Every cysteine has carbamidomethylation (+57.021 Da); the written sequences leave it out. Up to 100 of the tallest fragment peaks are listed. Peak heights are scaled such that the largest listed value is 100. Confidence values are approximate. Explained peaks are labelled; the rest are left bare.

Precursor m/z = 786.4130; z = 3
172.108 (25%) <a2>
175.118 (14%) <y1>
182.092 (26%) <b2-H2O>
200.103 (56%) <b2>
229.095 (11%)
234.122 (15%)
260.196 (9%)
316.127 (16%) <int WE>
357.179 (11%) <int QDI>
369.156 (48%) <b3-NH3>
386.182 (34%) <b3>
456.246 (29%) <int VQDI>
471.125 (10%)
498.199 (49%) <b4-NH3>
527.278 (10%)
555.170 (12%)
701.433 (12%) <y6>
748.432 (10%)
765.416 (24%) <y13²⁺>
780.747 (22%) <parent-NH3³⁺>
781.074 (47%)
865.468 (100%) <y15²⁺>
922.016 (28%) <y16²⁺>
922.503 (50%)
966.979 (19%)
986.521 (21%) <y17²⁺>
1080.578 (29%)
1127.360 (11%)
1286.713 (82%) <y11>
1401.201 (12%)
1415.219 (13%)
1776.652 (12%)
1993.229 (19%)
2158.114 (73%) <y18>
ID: QAWEIAEKDSRVQDILAQTR
Confidence: 90%
Formula: C101H165N31O34
Share of listed intensity explained: 70%
Backbone bonds with an ion: 8 of 19
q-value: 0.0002
From protein: Blue (type 1) copper domain-containing protein (NVIE_024190, A0A060HJE2)
Residues: 80-99
Precursor neutral mass: 2356.217 Da
Order not fixed by the main ion series: Q1-A2, A6-E7, K8-D9, S10-D14, I15-T19

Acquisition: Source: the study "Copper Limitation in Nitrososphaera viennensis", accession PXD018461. Organism of origin: Nitrososphaera viennensis EN76. The sample: strain: EN76; material: cells; treatment: copper limitation (TETA chelator); time: 13 days; extract: TRIzol protein extract. Enzyme used for proteolysis: trypsin. Measurements were performed with Q Exactive Plus as the instrument. Fragments with a clear isotope pattern were recalculated as singly charged ions.